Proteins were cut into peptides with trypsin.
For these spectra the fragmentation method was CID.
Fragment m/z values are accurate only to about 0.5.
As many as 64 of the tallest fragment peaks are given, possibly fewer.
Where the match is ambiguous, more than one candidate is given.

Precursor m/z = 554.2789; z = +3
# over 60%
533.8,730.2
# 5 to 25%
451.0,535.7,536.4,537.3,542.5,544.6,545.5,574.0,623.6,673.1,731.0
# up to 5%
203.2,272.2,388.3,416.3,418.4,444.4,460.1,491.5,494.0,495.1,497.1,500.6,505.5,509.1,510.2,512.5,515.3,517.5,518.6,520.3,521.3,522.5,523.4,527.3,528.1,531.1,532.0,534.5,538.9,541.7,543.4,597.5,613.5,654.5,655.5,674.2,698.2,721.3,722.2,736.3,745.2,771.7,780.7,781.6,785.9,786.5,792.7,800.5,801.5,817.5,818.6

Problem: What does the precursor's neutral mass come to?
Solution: 1659.815 Da, found by subtracting 1.00728 from the m/z and multiplying the difference by 3.

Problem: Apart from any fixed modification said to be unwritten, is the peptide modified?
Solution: Yes, the peptide has oxidation on M10.

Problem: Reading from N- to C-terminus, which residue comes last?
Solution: K = lysine.

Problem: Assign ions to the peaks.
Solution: 418.4 y4, 517.5 y9²⁺, 574.0 y10²⁺, 623.6 y11²⁺, 673.1 y12²⁺, 730.2 y13²⁺, 203.2 b2, 416.3 b4

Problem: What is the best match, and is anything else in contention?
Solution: TTNVVLHDTM[Oxidation]DASLK, 99%